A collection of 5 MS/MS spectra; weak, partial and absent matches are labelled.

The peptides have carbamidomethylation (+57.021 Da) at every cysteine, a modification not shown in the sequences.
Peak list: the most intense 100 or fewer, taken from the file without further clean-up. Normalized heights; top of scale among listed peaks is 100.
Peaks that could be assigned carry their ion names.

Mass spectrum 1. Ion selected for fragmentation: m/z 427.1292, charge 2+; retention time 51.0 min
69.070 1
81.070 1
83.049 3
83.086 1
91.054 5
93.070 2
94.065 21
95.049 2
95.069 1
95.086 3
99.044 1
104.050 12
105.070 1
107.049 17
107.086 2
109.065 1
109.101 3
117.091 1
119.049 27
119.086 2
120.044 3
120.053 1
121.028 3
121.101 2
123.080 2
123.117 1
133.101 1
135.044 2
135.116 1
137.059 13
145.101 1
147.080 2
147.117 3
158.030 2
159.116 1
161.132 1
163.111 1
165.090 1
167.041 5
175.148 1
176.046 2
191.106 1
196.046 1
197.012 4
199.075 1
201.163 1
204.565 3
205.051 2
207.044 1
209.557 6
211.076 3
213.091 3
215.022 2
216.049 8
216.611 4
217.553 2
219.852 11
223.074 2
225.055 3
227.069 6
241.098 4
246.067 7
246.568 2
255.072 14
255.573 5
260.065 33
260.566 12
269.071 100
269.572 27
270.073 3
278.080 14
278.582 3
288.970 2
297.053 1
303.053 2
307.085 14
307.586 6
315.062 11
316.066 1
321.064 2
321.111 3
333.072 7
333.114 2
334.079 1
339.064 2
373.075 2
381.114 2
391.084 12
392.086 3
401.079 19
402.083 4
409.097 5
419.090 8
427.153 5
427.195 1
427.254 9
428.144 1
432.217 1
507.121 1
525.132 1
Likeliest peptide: no peptide assigned

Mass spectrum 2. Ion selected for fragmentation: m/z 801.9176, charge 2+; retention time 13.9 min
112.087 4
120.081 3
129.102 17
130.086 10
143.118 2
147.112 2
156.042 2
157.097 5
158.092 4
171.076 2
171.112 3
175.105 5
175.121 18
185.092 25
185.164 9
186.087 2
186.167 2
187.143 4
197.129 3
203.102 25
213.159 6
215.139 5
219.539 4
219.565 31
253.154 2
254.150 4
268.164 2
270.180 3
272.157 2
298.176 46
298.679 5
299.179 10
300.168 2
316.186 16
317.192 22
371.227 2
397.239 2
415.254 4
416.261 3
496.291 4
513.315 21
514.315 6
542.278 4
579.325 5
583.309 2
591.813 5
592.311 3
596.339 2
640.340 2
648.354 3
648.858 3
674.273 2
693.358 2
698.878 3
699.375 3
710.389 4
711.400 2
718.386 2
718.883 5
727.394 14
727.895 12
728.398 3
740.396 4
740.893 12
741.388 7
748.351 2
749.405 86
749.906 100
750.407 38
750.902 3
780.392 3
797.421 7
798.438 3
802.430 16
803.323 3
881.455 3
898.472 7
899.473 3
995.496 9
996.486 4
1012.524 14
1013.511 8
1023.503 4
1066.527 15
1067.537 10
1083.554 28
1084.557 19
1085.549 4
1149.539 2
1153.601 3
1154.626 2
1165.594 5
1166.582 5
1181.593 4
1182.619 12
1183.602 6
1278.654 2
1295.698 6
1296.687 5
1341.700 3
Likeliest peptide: not identified

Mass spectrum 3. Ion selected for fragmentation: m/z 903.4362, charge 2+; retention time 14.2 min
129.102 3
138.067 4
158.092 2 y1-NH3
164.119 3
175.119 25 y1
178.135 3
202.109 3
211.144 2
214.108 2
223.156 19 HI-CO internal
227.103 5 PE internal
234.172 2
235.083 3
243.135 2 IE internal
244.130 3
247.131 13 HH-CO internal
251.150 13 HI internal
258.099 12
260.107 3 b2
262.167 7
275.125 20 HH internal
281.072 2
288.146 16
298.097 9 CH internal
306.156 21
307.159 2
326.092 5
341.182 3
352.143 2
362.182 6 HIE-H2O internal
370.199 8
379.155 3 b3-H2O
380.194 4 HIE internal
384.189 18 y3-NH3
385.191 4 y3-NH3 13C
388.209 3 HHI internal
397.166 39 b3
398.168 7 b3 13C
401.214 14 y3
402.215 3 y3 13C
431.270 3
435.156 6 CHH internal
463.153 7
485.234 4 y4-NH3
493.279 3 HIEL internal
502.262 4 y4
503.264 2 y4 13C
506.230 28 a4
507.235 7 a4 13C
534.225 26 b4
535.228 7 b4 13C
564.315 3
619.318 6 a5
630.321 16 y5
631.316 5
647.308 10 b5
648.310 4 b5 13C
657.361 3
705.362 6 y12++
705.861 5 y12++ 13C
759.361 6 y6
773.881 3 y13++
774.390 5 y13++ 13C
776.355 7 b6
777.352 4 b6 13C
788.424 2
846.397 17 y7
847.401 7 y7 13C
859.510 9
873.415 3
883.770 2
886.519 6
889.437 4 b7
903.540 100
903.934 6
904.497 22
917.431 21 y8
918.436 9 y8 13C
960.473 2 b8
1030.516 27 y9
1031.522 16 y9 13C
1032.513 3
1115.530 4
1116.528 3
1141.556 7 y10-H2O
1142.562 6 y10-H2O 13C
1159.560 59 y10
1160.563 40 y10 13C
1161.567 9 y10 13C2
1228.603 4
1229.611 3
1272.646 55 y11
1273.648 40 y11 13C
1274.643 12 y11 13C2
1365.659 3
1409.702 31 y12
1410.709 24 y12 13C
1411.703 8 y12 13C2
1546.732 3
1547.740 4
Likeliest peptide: VCHHIELASEQTPER
Confidence in the match: secure, 99%
Theoretical neutral mass: 1804.8526 Da; Explained intensity: 72%; Cleavages seen: 12 of 14

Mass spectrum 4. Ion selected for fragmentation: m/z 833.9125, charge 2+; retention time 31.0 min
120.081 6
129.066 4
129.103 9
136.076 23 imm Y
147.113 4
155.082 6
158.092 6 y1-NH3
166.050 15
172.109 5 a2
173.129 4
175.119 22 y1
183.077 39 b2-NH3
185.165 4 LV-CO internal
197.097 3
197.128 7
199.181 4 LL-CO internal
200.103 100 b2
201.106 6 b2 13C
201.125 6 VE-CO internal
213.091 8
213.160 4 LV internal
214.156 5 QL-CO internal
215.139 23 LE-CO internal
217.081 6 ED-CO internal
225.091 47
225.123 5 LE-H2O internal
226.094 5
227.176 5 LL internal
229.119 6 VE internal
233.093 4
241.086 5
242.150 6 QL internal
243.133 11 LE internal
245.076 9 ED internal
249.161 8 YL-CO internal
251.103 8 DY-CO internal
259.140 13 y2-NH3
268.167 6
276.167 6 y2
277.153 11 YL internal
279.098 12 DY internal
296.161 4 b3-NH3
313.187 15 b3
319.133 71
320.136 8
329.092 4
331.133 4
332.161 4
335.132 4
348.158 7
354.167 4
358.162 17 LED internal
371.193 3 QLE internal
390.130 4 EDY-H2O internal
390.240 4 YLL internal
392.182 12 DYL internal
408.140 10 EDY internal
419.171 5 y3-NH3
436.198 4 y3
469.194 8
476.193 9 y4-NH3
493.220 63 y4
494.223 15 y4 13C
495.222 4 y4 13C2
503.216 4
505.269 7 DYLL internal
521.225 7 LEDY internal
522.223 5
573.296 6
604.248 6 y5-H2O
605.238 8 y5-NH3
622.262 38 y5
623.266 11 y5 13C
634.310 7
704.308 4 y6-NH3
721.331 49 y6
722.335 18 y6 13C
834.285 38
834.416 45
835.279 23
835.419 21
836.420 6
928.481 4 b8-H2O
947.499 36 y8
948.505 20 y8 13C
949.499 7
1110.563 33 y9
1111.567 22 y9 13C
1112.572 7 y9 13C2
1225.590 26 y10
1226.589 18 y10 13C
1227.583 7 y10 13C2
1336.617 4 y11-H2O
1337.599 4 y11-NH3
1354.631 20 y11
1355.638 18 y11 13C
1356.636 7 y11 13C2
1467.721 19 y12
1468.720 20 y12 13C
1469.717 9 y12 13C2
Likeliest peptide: AQLEDYLLVEGCTR
Confidence in the match: secure, 99%
Theoretical neutral mass: 1665.8032 Da; Explained intensity: 70%; Cleavages seen: 11 of 13

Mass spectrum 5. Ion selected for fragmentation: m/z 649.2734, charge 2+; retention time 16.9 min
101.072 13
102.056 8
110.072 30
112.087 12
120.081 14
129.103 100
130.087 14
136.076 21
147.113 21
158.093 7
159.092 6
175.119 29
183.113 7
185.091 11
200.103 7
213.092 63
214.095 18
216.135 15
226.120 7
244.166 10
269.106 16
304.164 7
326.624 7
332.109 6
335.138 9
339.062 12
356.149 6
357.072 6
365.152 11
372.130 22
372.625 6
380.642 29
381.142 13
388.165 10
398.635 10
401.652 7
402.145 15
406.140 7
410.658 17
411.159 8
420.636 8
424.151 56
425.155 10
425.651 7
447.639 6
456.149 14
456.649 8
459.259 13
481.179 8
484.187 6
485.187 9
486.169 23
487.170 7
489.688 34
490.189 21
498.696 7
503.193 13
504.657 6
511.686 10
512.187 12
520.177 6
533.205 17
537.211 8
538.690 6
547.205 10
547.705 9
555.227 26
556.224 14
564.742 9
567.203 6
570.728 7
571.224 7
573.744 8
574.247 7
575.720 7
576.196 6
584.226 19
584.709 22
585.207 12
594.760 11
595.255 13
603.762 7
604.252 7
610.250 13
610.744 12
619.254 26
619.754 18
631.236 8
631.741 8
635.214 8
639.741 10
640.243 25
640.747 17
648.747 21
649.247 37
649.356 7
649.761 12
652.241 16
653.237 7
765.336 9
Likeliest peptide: no reliable match

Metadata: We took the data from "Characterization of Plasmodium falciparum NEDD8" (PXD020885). Sample species: Saccharomyces cerevisiae. Experimental condition: strain: BY4741; material: anti-HA immunoprecipitate of cell lysate; genotype: rub1 deletion expressing HA-tagged P. falciparum NEDD8; treatment: anti-HA immunoprecipitation; medium: YPD; extract: in-gel tryptic digest. Peptides were generated by digestion with trypsin. For these measurements the instrument was Q Exactive HF and fragmentation was done by HCD.